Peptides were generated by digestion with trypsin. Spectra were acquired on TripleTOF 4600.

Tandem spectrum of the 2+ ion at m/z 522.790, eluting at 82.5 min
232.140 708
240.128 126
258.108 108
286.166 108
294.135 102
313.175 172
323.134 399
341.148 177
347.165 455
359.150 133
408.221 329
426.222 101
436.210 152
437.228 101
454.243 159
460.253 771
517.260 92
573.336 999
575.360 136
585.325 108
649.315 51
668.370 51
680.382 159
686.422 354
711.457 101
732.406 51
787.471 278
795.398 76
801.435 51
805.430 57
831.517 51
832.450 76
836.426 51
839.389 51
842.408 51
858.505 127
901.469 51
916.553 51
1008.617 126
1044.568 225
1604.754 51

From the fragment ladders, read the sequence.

Neutral precursor mass: 1043.565 Da, from m/z 522.790 at charge 2+.

y series, read from the C-terminus, beginning at water plus a proton (19.018):
y2 232.140: +213.122 = a gap that may be G + R, or N + V (this step gives no order)
y3 347.165: +115.025 = D
y4 460.253: +113.088 = L/I
y5 573.336: +113.083 = L/I
y6 686.422: +113.086 = L/I
y7 787.471: +101.049 = T
y8 858.505: +71.034 = A
What is left from the last y ion to MH+: 186.07 = a gap that may be W, or A + D, or E + G (this step gives no order)

The b series goes from the N-terminus, and its starting value is a proton (1.007):
b(n) 258.108: +257.101 = a gap that may be A + W, or C(+57.02) + P, or E + Q (this step gives no order)
b(n) 359.150: +101.042 = T
b(n) 585.325: +226.175 = maybe L/I + L/I

So far the sequence reads (186.07 Da)ATLLLD(213.122 Da), with masses in place of the unread parts. Any L could be I.

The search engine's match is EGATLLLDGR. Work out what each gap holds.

- EG: calculated 186.064, observed 186.07
- GR: calculated 213.123, observed 213.122
Calculated mass 1043.561 Da; observed 1043.565 Da.

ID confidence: confident
Peak identities:
m/z 573.336: y(5)
m/z 460.253: y(4)
m/z 232.140: y(2)
m/z 347.165: y(3)
m/z 686.422: y(6)
m/z 787.471: y(7)
m/z 1044.568: parent
m/z 341.148: b(4)-H2O
m/z 359.150: b(4)
m/z 858.505: y(8)
m/z 258.108: b(3)
m/z 585.325: b(6)